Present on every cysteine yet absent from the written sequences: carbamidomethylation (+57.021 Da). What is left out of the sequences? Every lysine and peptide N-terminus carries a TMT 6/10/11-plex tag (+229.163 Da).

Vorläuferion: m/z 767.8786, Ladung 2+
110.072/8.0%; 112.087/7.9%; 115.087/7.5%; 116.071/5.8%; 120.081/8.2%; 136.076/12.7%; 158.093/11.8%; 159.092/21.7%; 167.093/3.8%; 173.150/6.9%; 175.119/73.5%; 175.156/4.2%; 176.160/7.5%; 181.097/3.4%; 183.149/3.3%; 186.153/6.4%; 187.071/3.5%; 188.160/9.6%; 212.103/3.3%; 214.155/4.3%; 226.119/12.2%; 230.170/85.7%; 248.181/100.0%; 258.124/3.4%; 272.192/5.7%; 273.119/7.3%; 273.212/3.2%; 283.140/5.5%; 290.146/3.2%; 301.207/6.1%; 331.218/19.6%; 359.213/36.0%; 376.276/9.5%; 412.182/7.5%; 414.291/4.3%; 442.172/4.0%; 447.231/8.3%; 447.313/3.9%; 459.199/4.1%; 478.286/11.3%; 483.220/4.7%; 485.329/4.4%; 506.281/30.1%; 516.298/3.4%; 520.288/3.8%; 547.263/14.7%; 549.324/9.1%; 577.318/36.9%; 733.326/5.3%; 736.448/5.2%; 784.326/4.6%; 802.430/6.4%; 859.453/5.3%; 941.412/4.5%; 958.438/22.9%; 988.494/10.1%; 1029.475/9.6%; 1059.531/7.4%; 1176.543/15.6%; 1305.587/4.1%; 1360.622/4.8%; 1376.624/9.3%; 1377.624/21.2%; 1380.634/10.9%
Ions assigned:
mz,ion
112.087,immonium R-NH3
120.081,immonium F
158.093,y1-NH3+
159.092,immonium W
175.119,y1+
187.071,int(GE)
226.119,int(PQ)
230.170,whole tag
258.124,int(AW)
273.119,y2-NH3+
283.140,int(PQG)
290.146,y2+
331.218,a1+
359.213,b1+
412.182,int(PQGE)
459.199,y3-NH3+
478.286,a2+
483.220,int(PQGEA)
506.281,b2+
547.263,y4+
549.324,a3+
577.318,b3+
733.326,y6+
802.430,b5+
859.453,b6+
941.412,y8-NH3+
958.438,y8+
988.494,b7+
1029.475,y9+
1059.531,b8+
1176.543,y10+
Peptide: EFAPQGEAWDR
Estimated probability: 99%
Also possible: none close
Modified residues: only the fixed ones
Monoisotopic mass: 1533.7415 Da
Error: +0.7 ppm
Intensity explained: 62%
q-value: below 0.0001
Species: Synechococcus elongatus
Measured neutral mass: 1533.743 Da
Residues whose order the peaks leave open: P4-Q5

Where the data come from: Sample species: Synechococcus elongatus PCC 7942 = FACHB-805. The sample: strain: PCC 7942. The proteins underwent trypsin digestion. MS/MS acquired on Q Exactive HF.